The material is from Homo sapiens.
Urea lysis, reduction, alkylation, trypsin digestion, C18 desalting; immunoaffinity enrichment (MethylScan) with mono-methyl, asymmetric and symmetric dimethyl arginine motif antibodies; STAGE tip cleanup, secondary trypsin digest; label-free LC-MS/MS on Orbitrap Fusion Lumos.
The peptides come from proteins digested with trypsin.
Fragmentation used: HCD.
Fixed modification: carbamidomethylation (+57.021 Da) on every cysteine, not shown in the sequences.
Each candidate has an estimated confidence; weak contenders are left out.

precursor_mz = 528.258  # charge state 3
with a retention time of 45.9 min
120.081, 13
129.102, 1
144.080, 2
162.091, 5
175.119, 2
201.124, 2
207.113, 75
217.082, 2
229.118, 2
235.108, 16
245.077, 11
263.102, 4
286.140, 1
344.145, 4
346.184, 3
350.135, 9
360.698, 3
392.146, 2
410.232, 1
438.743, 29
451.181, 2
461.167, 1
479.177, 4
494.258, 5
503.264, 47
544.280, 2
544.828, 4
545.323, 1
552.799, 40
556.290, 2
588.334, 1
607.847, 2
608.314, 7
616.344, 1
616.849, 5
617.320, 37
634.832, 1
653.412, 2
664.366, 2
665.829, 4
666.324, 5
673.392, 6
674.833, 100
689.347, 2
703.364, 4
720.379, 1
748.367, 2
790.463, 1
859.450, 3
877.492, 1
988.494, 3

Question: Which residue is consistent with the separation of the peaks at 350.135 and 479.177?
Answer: The match is glutamate (E): gap 129.042, residue mass 129.043.

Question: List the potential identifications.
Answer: SFDEVEGVFGR(+14.02)GGGR (confident)

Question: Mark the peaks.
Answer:
* 120.08 = F immonium
* 175.12 = y1+
* 201.12 = internal EV-CO
* 207.11 = a2+
* 217.08 = internal DE-CO
* 229.12 = internal EV
* 235.11 = b2+
* 245.08 = internal DE
* 263.10 = internal FD
* 286.14 = internal VEG
* 344.15 = internal DEV
* 346.18 = y4+
* 350.14 = b3+
* 360.70 = y7++
* 392.15 = internal FDE
* 410.23 = y8++
* 438.74 = y9++
* 451.18 = a4+
* 461.17 = b4-H2O+
* 479.18 = b4+
* 494.26 = y10-H2O++
* 503.26 = y10++
* 544.28 = y11-NH3++
* 552.80 = y11++
* 556.29 = y6-NH3+
* 608.31 = y12-H2O++
* 617.32 = y12++
* 665.83 = y13-H2O++
* 666.32 = y13-NH3++
* 674.83 = y13++
* 703.36 = y7-NH3+
* 748.37 = y14++
* 859.45 = y9-NH3+
* 988.49 = y10-NH3+

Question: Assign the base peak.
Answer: m/z 674.833, ion y13++, the last 13 residues (DEVEGVFGRGGGR), charge 2+.

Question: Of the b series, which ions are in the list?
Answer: b2, b3 and b4.

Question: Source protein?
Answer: GRB10-interacting GYF protein 2 (GIGYF2, Q6Y7W6), residues 139 to 153.